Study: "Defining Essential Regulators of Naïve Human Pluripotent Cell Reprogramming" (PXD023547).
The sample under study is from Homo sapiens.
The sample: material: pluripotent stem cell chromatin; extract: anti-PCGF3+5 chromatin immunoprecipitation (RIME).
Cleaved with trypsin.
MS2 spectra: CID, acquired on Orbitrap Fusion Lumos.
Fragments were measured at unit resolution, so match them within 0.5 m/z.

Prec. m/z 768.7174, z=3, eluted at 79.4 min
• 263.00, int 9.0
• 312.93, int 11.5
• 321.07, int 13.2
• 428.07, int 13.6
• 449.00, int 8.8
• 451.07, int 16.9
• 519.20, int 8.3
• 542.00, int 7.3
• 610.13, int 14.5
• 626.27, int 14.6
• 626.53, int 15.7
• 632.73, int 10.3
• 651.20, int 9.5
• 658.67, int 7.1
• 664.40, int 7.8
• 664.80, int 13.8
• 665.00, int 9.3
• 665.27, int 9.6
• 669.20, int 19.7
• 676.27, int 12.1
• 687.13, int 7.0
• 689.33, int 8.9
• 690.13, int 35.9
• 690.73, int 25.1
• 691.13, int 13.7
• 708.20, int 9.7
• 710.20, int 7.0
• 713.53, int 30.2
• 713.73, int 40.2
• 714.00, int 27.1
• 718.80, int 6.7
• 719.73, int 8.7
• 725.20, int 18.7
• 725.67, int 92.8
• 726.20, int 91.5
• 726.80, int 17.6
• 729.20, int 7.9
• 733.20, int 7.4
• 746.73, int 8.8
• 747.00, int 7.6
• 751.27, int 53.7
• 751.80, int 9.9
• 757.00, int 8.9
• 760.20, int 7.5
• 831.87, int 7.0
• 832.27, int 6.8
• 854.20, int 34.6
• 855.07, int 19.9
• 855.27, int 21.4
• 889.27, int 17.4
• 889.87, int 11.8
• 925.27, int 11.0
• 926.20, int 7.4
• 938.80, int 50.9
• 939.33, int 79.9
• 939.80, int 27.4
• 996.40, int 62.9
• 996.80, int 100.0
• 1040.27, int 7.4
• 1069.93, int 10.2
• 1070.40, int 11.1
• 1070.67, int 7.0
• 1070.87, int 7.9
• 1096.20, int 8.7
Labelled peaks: b15++ (996.80); b10++ (725.67); b14++ (939.33); b9++ (690.13); y7 (854.20); y7 M+1 (855.07); y3 (428.07); b13++ (889.87); b16++ (1070.40); y8 (925.27); b8++ (632.73); y9 (1040.27); y8 M+1 (926.20); b12++ (831.87)
Suggested sequence: (+304.21)-AIVEYRDLDAPDDVDFF 0.99
Theoretical neutral mass: 2303.1282 Da | Mass error: +0.9 ppm | Bond coverage: 8 of 16 | From protein: Serrate RNA effector molecule homolog (SRRT, Q9BXP5) | Residues: 860-876 | Taxon: Homo sapiens | Neutral mass: 2303.130 Da | Order not shown by the fragments: A1-L8, P11-D12